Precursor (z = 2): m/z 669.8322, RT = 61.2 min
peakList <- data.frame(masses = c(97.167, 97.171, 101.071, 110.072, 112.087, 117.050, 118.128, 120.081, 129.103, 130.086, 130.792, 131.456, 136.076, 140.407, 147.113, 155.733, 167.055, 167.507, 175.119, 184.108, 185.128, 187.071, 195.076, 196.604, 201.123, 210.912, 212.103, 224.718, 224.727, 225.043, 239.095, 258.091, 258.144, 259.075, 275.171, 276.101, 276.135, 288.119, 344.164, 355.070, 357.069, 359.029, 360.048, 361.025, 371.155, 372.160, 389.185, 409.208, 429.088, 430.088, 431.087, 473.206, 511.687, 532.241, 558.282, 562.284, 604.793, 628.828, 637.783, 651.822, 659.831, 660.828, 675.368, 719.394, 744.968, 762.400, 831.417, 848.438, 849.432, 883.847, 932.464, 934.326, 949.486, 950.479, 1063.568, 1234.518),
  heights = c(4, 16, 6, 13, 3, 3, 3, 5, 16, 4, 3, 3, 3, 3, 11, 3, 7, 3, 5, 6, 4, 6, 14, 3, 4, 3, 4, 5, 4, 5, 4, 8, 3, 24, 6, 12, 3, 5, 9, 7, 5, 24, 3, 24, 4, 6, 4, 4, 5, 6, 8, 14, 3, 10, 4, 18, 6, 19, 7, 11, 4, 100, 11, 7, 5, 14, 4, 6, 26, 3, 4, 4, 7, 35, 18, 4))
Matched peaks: 660.828 = p-H2O++, 950.479 = y9, 849.432 = y8, 259.075 = b2-NH3, 1063.568 = y10, 562.284 = y5, 129.103 = y1-H2O, 762.400 = y7, 473.206 = b4-NH3, 276.101 = b2, 675.368 = y6, 147.113 = y1, 258.091 = b2-H2O, 372.160 = b3-NH3, 101.071 = a1, 275.171 = y2, 288.119 = int(GTE), 212.103 = b2-CH4SO, 831.417 = y8-H2O, 201.123 = int(SL), 130.086 = y1-NH3, 932.464 = y9-H2O, 389.185 = b3, 258.144 = y2-NH3
Candidates, best first:
#1 QM[Oxidation]ITSSLGTEQK | confident
PTMs: oxidation on M2
Theoretical neutral mass: 1337.6497 Da
Mass error: +0.1 ppm
Matched intensity: 52%
Bond coverage: 8 of 11
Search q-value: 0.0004
Source protein: Major facilitator superfamily transporter 3 (MFS3, Q9VPX2)
Neutral mass: 1337.650 Da

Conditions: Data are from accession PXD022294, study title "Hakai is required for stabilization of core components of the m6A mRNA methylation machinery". Sample origin: Drosophila melanogaster. The sample: strain: S2R+; material: cells; genotype: control knockdown (lacZ dsRNA). Digestion was done with trypsin. The instrument was Q Exactive Plus, and the fragmentation method was HCD.